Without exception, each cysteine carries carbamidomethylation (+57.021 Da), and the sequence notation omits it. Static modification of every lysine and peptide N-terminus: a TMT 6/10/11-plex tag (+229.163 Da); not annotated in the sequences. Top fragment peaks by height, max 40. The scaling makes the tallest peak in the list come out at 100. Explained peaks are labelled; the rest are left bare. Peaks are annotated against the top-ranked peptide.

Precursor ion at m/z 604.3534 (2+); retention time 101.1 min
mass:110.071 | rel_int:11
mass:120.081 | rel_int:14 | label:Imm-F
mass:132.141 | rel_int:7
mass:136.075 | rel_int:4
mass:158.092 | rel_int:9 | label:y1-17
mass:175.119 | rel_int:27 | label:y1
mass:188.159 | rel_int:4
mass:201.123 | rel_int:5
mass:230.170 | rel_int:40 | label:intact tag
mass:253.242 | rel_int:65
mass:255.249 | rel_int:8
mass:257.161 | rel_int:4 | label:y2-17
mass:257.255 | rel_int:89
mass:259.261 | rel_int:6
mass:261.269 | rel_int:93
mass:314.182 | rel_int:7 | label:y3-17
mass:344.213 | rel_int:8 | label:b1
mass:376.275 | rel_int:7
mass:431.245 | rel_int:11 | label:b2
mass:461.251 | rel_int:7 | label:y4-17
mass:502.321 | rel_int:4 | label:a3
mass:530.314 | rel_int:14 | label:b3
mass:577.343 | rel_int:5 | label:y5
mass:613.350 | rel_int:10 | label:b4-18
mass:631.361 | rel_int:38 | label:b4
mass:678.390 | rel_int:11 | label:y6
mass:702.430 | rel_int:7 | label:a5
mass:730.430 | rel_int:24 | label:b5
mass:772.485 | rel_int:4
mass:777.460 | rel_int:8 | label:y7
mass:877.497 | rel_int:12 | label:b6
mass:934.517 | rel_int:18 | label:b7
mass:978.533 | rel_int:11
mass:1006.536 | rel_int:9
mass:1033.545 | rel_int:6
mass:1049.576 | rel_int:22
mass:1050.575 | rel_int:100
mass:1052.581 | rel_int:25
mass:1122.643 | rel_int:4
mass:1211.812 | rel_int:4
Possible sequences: {"NSVTVFGVR": "99%"}
Mods: only the fixed ones
Precursor mass error: -0.1 ppm
Taxon: Mytilus galloprovincialis
Order not fixed by the main ion series: none

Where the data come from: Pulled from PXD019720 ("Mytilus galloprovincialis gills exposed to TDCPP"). The sample originates from Mytilus galloprovincialis. Conditions of this sample: run type: fraction series; material: gills; mixed conditions: control, solvent control (acetone) and TDCPP 10 µg/L at 7 and 28 days; extract: high pH reversed-phase peptide fraction; fraction: fraction 7. The digesting enzyme was trypsin. Instrument: LTQ Orbitrap Elite.